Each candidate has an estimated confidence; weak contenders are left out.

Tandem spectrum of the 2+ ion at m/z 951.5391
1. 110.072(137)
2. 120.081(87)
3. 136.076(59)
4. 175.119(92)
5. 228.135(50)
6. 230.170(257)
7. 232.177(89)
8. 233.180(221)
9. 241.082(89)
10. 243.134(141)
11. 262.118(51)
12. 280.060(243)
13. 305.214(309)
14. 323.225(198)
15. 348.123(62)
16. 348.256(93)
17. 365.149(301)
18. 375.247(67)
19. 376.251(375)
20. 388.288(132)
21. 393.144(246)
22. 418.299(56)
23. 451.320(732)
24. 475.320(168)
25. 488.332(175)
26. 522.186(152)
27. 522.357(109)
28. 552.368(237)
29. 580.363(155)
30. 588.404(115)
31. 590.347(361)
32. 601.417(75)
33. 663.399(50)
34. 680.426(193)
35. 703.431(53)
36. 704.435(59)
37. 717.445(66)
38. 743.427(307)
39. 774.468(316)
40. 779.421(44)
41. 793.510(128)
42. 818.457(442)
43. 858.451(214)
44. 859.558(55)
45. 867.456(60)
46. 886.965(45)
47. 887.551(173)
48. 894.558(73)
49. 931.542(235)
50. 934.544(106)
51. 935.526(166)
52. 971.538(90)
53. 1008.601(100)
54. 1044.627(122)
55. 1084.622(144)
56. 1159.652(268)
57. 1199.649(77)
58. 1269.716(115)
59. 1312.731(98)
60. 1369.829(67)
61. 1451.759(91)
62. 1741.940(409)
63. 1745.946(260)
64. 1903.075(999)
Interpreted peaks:
136.08 → immonium Y
305.21 → cleaved tag
348.26 → a1
376.25 → b1
451.32 → y1
475.32 → b2
580.36 → y2
590.35 → b3
703.43 → b4
743.43 → y3
818.46 → b5
858.45 → y4
931.54 → b6
971.54 → y5
1044.63 → b7
1084.62 → y6
1159.65 → b8
1199.65 → y7
1312.73 → y8
1451.76 → b10
Candidates: {"[TMTpro]-AVDIDLIDYEK[TMTpro]": "near certain"}
Calculated mass: 1901.0643 Da
Share of listed intensity explained: 39%
Bond coverage: 10 of 10
Protein: nucleoside diphosphate phosphatase (ENTPD5, A0A9F2R3C9)
Location: 336-346
Species: Python bivittatus
Precursor neutral mass: 1901.064 Da

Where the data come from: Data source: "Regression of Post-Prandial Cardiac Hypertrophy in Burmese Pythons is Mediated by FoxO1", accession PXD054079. Species of origin: Python bivittatus. The sample: material: heart ventricle tissue; mixed: pooled feeding timepoints (TMT multiplex). Enzyme used for proteolysis: trypsin. Instrument of acquisition: Q Exactive HF-X. Peaks come from MaxQuant's processed lists, in which most multiply charged fragments are given as 1+.